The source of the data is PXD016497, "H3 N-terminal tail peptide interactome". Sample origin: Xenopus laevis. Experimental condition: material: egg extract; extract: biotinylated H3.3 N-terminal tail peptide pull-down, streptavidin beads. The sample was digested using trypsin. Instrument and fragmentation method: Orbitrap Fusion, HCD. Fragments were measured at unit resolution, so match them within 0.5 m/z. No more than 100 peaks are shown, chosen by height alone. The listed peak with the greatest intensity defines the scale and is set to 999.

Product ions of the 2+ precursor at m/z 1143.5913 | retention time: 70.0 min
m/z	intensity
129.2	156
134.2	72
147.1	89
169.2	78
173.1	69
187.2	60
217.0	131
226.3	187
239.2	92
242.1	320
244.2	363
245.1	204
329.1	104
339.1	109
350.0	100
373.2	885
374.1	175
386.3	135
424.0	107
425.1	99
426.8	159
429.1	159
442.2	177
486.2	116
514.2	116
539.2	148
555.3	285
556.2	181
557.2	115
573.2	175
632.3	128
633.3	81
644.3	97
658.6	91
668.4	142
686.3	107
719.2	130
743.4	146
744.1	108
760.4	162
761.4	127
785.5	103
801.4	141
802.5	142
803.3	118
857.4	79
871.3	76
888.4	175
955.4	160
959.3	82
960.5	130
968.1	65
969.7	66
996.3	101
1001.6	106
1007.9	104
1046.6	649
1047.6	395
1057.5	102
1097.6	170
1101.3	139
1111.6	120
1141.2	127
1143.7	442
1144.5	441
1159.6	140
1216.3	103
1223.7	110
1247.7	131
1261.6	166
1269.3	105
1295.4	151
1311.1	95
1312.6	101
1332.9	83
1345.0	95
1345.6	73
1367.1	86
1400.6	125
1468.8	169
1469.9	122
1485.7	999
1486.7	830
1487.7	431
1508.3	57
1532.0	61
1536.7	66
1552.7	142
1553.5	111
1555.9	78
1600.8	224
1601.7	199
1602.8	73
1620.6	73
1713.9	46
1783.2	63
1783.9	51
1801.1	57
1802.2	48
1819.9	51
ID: MLQLSLDPQTISAQQTQQQK
Assignment confidence: almost certain
Other contenders: nothing close
Modifications: none
Molecular formula: C96H164N28O34S
Monoisotopic mass: 2285.1685 Da
Bonds covered: 12 of 19
Measured neutral mass: 2285.168 Da
Order not shown by the fragments: M1-L2, P8-T10, S12-A13, T16-Q19
What each peak is:
m/z 147.1: y1
m/z 632.3: y5
m/z 760.4: y6
m/z 888.4: y7
m/z 1046.6: y9
m/z 1159.6: y10
m/z 1485.7: y13
m/z 1600.8: y14
m/z 1713.9: y15
m/z 857.4: y15++
m/z 1801.1: y16
m/z 245.1: b2
m/z 373.2: b3
m/z 486.2: b4
m/z 573.2: b5
m/z 686.3: b6
m/z 801.4: b7
m/z 871.3: y7-NH3
m/z 1783.9: y16-NH3
m/z 555.3: b5-H2O
m/z 668.4: b6-H2O
m/z 1223.7: b11-NH3
m/z 743.4: y6-NH3 or y13++
m/z 374.1: b3 iso1
m/z 1047.6: y9 iso1
m/z 1486.7: y13 iso1
m/z 1601.7: y14 iso1
m/z 1802.2: y16 iso1